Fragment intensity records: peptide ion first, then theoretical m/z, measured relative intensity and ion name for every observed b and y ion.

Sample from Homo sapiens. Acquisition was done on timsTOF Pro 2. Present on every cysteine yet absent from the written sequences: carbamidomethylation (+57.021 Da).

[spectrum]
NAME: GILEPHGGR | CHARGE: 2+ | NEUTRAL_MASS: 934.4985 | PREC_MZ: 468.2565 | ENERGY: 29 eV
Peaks
413.239 : 40 (b4+); 523.274 : 65 (y5+); 652.316 : 100 (y6+); 704.373 : 29 (b7+);
765.400 : 89 (y7+); 878.484 : 41 (y8+)

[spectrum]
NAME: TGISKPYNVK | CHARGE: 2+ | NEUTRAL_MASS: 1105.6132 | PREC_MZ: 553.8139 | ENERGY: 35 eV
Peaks
359.193 : 40 (b4+); 360.224 : 36 (y3+); 487.287 : 38 (b5+); 523.287 : 24 (y4+);
584.340 : 31 (b6+); 620.340 : 100 (y5+); 747.404 : 59 (b7+); 748.435 : 44 (y6+);
835.467 : 57 (y7+); 948.551 : 42 (y8+); 960.515 : 46 (b9+); 1005.573 : 43 (y9+)

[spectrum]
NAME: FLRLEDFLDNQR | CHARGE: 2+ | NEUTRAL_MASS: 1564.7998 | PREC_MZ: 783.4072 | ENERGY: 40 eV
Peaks
417.220 : 32 (y3+); 417.261 : 42 (b3+); 530.345 : 75 (b4+); 645.331 : 75 (y5+);
659.388 : 54 (b5+); 774.414 : 100 (b6+); 792.400 : 92 (y6+); 907.427 : 39 (y7+);
921.483 : 71 (b7+); 1034.567 : 68 (b8+); 1149.553 : 37 (y9+); 1149.594 : 41 (b9+);
1263.637 : 46 (b10+); 1391.695 : 57 (b11+)

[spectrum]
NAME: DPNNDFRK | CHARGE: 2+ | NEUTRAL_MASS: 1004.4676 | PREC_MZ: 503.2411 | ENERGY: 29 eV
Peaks
450.282 : 78 (y3+); 556.200 : 34 (b5+); 565.309 : 18 (y4+); 679.352 : 41 (y5+);
793.395 : 100 (y6+); 859.369 : 23 (b7+); 890.448 : 42 (y7+)

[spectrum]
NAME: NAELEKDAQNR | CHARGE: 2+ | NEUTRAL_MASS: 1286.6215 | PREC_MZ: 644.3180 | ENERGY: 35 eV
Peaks
428.214 : 55 (b4+); 488.258 : 69 (y4+); 557.257 : 21 (b5+); 603.284 : 52 (y5+);
731.379 : 42 (y6+); 800.378 : 45 (b7+); 860.422 : 100 (y7+); 871.416 : 47 (b8+);
973.506 : 39 (y8+); 1102.549 : 55 (y9+)